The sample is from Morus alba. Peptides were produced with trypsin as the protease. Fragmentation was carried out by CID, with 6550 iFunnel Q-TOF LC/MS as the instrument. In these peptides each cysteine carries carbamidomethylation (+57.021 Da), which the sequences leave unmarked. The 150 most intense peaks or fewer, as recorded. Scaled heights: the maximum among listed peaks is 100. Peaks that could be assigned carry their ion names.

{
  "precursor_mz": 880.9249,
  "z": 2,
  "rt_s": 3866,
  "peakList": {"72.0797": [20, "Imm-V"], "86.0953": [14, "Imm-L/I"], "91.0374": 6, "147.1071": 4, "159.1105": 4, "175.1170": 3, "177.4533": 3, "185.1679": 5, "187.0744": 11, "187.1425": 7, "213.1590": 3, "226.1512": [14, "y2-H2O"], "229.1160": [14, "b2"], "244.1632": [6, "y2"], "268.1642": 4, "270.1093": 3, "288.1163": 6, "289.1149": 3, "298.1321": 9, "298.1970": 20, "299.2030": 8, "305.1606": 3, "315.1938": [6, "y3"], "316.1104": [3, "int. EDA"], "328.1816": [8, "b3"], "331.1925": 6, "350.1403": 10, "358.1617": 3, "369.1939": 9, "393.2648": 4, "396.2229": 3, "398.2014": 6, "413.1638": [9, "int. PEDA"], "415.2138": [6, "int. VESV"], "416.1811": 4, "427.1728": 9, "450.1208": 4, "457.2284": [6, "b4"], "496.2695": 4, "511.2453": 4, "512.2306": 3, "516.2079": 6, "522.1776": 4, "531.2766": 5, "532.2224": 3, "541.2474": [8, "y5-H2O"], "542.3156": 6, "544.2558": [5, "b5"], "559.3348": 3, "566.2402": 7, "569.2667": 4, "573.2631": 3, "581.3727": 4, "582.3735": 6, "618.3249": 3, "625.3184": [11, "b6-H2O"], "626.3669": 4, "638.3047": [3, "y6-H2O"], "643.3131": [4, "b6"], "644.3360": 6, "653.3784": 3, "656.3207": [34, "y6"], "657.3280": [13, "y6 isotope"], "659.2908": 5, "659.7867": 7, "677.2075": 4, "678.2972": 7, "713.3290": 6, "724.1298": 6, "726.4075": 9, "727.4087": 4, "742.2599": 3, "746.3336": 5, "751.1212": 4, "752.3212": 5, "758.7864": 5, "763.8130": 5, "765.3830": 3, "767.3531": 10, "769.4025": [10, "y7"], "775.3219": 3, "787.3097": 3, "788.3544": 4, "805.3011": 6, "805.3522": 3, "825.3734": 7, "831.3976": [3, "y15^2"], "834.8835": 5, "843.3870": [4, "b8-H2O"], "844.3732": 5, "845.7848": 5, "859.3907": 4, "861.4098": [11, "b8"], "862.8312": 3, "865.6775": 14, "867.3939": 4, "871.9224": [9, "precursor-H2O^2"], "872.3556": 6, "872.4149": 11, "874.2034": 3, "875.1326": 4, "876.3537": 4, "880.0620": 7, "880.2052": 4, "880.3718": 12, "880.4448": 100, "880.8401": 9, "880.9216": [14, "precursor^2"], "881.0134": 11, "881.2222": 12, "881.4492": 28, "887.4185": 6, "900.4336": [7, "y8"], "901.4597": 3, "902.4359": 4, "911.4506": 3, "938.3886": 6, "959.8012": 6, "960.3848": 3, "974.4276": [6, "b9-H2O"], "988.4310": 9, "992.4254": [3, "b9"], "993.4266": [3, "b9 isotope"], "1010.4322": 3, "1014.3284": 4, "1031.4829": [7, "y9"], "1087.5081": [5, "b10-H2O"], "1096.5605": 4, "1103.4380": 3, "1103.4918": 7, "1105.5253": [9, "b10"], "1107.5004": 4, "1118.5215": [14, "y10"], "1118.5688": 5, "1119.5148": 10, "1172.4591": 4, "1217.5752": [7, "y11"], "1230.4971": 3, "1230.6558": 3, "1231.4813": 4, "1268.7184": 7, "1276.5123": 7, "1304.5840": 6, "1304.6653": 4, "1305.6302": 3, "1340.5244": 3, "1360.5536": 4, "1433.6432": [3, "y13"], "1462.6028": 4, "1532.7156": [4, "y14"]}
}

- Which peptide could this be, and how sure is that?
  VEVESVSMMIPEDAPK
Chance of being right: 99%

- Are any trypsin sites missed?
  Missed cleavages: none.

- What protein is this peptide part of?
  Putative G3BP-like protein (L484_021031, W9QR06, Morus notabilis), residues 219 to 234.